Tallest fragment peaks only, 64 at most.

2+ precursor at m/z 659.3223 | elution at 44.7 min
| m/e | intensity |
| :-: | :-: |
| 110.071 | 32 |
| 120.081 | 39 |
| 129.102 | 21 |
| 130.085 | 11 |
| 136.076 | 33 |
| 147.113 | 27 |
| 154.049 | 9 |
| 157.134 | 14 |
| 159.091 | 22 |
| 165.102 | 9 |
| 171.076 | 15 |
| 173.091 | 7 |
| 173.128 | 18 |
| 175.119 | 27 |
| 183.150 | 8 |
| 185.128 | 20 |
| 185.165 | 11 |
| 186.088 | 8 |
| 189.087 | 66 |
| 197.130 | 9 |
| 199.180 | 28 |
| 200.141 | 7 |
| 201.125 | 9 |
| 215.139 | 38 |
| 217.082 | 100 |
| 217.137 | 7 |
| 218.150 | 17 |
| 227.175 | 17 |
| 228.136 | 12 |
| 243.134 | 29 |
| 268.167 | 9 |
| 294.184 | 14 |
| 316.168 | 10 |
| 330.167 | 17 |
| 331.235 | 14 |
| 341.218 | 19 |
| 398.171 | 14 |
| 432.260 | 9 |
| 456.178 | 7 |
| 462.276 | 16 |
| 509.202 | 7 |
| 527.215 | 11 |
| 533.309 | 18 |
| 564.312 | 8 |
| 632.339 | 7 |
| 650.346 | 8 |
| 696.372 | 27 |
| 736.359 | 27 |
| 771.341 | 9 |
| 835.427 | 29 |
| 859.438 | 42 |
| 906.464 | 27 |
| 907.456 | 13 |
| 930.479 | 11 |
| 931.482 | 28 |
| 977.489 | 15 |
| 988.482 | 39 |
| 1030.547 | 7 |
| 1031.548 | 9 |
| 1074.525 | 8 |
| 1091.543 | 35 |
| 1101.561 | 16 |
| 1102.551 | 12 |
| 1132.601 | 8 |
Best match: SEIEYYAMLAK
ID confidence: 0.99
Modifications: none | Elemental formula: C60H92N12O19S | Monoisotopic mass: 1316.6322 Da | Precursor error: -1.7 ppm | Matched intensity: 43% | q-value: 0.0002 | Neutral mass: 1316.630 Da | Order not fixed by the main ion series: S1-E2
Matched peaks:
b2: 217.082
a2: 189.087
y7: 859.438
y8: 988.482
immonium Y: 136.076
y6: 696.372
y1: 147.113
y1-18: 129.102
y5: 533.309
y2: 218.150
b3: 330.167
y9: 1101.561
y4: 462.276
y3: 331.235
int(YYA): 398.171
y1-17: 130.085
int(EYYA): 527.215
int(AML): 316.168
y2-17: 201.125
int(EYY): 456.178
y2-18: 200.141

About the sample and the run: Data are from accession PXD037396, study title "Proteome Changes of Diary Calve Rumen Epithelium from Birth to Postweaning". Organism(s): Bos taurus. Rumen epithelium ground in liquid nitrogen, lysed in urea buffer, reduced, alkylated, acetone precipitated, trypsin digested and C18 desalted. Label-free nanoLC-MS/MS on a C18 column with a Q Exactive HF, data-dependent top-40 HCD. Conditions of this sample: strain: Holstein; material: rumen epithelium. Digestion of the proteins employed trypsin. Tandem mass spectra were obtained on Q Exactive HF by means of HCD fragmentation.